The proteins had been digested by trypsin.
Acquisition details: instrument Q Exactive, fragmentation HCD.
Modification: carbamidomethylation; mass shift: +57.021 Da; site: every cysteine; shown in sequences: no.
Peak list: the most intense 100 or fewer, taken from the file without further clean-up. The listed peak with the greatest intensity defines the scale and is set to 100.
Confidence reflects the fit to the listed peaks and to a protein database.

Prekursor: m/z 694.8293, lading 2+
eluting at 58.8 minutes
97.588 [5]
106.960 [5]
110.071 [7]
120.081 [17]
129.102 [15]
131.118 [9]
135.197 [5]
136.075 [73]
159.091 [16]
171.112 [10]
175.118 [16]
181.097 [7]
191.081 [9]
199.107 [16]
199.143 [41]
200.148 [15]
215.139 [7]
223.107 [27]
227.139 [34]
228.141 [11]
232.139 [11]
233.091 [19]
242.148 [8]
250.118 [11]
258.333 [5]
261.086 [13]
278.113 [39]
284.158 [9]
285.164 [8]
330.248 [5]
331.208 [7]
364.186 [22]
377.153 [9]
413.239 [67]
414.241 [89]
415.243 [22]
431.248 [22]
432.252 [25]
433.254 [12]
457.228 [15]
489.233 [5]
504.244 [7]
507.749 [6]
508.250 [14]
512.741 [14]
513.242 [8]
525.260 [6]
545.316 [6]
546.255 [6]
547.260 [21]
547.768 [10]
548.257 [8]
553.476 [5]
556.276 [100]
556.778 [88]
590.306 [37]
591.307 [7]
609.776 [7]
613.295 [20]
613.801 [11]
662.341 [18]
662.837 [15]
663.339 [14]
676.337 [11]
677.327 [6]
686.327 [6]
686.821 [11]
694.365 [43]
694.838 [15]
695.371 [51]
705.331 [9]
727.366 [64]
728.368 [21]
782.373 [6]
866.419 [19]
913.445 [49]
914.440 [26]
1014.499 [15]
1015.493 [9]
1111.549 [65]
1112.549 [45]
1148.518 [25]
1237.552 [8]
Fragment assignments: 175.118: y1 +R, 232.139: y2 +G, 331.208: y3 +V, 590.306: y5 +CV, 727.366: y6 +H, 364.186: y6²⁺, 913.445: y7 +W, 457.228: y7²⁺, 1014.499: y8 +T, 507.749: y8²⁺, 1111.549: y9 +P, 556.276: y9²⁺, 613.295: y10²⁺ +N, 278.113: b2 +YN, 261.086: b2-NH3, 250.118: a2, 171.112: internal PT-CO, 181.097: internal PT-H2O, 199.107: internal PT, 199.143: internal VV, 110.071: Imm-H, 136.075: Imm-Y, 159.091: Imm-W, 200.148: internal VV M+1, 556.778: y9²⁺ M+1, 591.307: y5 M+1, 613.801: y10²⁺ M+1, 728.368: y6 M+1, 914.440: y7 M+1, 1112.549: y9 M+1
Suggested sequence: YNPTWHCVVGR, 99%
Modifications: only the fixed ones | Calculated monoisotopic mass: 1387.6455 Da | Error: -1.1 ppm | Explained intensity: 51% | Bond coverage: 9 of 10 | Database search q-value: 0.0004